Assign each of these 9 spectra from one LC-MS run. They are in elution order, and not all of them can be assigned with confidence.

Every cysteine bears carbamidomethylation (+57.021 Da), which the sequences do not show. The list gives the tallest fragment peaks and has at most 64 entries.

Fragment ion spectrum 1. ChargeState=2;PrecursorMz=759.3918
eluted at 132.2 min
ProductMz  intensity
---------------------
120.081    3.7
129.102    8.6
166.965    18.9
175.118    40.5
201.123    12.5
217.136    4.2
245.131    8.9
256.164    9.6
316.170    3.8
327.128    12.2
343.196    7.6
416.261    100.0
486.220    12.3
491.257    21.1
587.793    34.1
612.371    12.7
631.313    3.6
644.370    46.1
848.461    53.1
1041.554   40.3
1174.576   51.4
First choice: AALSPNDPFIGTASR selected as M+1 [90%]
Peak labels: {"y(8)": 848.461, "y(11)": 1174.576, "y(1)": 175.118, "y(11) 2+": 587.793, "y(5)": 491.257, "int. LS": 201.123, "int. PND": 327.128, "b(3)": 256.164, "b(4)": 343.196, "immonium F": 120.081, "y(12) 2+": 631.313}

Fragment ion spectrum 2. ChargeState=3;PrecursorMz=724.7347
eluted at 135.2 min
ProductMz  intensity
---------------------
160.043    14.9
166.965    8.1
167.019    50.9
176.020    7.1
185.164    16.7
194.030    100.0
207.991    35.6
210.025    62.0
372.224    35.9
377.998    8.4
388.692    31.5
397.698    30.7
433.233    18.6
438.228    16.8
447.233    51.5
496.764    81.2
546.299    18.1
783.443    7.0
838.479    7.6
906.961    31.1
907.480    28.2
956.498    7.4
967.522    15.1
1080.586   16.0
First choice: LRDHGNTVVVIEHNLDVIK selected as M+1 [90%]
Peak labels: {"b(9) 2+": 496.764, "b(8) 2+": 447.233, "b(7)-H2O 2+": 388.692, "b(16) 2+": 906.961, "b(7) 2+": 397.698, "b(10) 2+": 546.299, "b(8)-H2O 2+": 438.228, "y(9)": 1080.586, "y(8)": 967.522, "y(7)": 838.479, "b(17) 2+": 956.498}

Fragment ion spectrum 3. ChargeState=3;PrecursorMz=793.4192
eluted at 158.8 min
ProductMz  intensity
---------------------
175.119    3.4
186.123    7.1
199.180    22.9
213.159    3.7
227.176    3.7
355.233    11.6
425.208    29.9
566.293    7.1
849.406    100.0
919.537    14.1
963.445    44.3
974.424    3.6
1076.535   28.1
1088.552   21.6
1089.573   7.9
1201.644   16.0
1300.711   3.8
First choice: IIQYSKPEEIVLNPADEYVR selected as M+2 [90%]
Peak labels: {"y(7)": 849.406, "y(8)": 963.445, "y(7) 2+": 425.208, "y(9)": 1076.535, "a(2)": 199.180, "b(9)": 1088.552, "b(10)": 1201.644, "b(3)": 355.233, "y(4)": 566.293, "b(11)": 1300.711, "int. IV": 213.159, "b(2)": 227.176, "y(1)": 175.119}

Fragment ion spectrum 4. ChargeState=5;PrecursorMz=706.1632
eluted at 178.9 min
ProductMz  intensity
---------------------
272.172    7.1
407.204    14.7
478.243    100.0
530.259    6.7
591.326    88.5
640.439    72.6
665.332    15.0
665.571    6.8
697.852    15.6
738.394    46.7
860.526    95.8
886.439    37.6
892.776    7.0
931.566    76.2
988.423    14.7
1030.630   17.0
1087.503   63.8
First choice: QAQWFINGQKDEGLRPQHIQAGGDLFLATMR selected as M+1 [55%]
Peak labels: {"y(4)": 478.243, "y(5)": 591.326, "y(6)": 738.394, "b(15) 2+": 886.439, "y(3)": 407.204}

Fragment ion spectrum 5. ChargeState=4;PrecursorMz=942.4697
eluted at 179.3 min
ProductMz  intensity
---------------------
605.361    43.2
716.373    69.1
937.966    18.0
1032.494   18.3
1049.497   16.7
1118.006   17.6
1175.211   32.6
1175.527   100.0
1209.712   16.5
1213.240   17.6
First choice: KIYGGGILSSPKETVYSLSDEPEHQAFDPIEAMR selected as M+2 [60%]
Peak labels: {"y(6)": 716.373, "y(32) 3+": 1175.211, "y(9)-NH3": 1032.494, "y(19) 2+": 1118.006, "y(9)": 1049.497}

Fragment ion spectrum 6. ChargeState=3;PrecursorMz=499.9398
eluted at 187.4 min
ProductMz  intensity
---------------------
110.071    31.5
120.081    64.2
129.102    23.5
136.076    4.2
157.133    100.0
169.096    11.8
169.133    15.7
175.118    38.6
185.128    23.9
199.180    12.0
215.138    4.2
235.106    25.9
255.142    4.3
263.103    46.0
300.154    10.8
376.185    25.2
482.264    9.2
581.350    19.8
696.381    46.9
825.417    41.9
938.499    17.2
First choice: ALDFLLEN(+0.98)GLVHR [99%]
Peak labels: {"a(2)": 157.133, "immonium F": 120.081, "y(6)": 696.381, "int. DF": 263.103, "y(7)": 825.417, "y(1)": 175.118, "immonium H": 110.071, "int. DF-CO": 235.106, "int. LDF": 376.185, "b(2)": 185.128, "y(5)": 581.350, "y(8)": 938.499, "b(3)": 300.154}

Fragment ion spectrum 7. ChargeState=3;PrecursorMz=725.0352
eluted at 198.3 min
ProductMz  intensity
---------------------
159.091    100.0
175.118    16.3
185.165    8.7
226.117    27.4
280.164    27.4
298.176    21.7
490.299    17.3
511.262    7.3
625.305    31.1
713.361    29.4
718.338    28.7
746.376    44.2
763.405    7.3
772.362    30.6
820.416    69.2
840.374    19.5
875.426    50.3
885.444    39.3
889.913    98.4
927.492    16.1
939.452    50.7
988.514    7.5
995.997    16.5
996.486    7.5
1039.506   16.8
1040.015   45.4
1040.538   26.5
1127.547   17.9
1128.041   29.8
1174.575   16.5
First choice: HIAGYTELLGEIEGQGLSER selected as M+1 [85%]; else HIAGYTELLGELEGQGLSER selected as M+1 [5%]
These differ only by I and L, which have the same mass.
Peak labels for the leading candidate: {"y(8)": 875.426, "y(7)": 746.376, "b(8)": 885.444, "b(6)-H2O": 625.305, "b(7)": 772.362, "y(11)": 1174.575, "y(1)": 175.118, "y(9)": 988.514}

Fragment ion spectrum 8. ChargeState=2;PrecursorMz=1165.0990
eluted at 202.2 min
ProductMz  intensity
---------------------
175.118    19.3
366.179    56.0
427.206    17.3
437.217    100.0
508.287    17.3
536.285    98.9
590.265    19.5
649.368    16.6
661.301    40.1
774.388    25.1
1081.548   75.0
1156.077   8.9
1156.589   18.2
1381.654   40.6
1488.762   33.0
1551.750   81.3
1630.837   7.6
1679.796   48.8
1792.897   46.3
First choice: AFFAVIQGLNADGHLLAYHDR selected as M+1 [99%]
Peak labels: {"b(4)": 437.217, "b(5)": 536.285, "y(14)": 1551.750, "y(9)": 1081.548, "b(3)": 366.179, "y(16)": 1792.897, "y(12)": 1381.654, "y(5)": 661.301, "y(6)": 774.388, "y(4)": 590.265, "y(1)": 175.118, "a(5)": 508.287, "y(3)": 427.206, "b(6)": 649.368, "parent-NH3 2+": 1156.077}

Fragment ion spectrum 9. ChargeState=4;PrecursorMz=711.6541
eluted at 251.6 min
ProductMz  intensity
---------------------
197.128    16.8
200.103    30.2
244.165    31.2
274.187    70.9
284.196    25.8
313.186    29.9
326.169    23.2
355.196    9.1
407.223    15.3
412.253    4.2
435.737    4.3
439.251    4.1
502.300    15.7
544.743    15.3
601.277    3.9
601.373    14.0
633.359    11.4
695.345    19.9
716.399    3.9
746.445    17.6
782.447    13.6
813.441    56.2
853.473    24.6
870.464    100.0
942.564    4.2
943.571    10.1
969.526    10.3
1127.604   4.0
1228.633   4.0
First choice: AQLVIEGAAPVELPILTGTVGPDVIDVR selected as M+1 [99%]
Peak labels: {"y(8)": 870.464, "y(2)": 274.187, "y(7)": 813.441, "b(2)": 200.103, "b(3)": 313.186, "b(9)": 853.473, "int. PVE": 326.169, "int. PV": 197.128, "y(4)": 502.300, "y(7) 2+": 407.223, "y(5)": 601.373, "b(8)": 782.447, "y(25) 4+": 633.359, "y(9)": 969.526, "int. TVGP": 355.196, "y(8) 2+": 435.737, "b(4)": 412.253, "int. PVEL": 439.251, "y(11)": 1127.604, "y(12)": 1228.633, "y(6)": 716.399}

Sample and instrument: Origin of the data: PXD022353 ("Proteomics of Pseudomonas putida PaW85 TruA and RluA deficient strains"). organism=Pseudomonas putida KT2440. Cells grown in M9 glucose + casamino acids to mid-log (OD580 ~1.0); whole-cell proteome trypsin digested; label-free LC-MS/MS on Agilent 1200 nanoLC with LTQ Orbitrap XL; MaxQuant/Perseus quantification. Sample details: strain: PaW85 (KT2440 isogenic); material: whole cells; genotype: rluA deletion; medium: M9 glucose + casamino acids; time: mid-log phase. Proteolysis was carried out with trypsin. Spectra were acquired on LTQ Orbitrap XL.